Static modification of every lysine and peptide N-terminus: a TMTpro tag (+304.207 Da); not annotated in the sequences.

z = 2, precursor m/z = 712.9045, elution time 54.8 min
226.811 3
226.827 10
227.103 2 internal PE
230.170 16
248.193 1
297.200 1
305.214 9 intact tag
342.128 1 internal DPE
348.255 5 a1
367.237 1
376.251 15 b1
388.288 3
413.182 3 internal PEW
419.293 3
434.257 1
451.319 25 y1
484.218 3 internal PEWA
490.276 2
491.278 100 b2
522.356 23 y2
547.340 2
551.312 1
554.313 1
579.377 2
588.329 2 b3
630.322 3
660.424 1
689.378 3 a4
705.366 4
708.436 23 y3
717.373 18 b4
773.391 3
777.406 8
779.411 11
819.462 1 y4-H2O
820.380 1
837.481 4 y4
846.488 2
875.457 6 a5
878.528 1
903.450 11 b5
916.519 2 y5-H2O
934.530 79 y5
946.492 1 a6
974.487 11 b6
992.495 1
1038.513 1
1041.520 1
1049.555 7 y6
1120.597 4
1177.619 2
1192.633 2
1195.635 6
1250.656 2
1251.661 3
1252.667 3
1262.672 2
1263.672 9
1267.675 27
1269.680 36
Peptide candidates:
1. ADPEWAK	0.99
Mods: only the fixed ones
Chemical formula: C53[13C]14H103N11[15N]4O18
Theoretical neutral mass: 1423.7957 Da
Mass error: -0.9 ppm
Share of listed intensity explained: 66%
Bond coverage: 6 of 6
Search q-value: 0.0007
Residues whose order the peaks leave open: none
Probably co-isolated: EIIADGAK/2 at m/z 712.93, with b2 547.340 | y3 579.377 | b3 660.424 | b5 846.488 | y6 878.528

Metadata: The protease used was trypsin. The instrument was Orbitrap Fusion Lumos.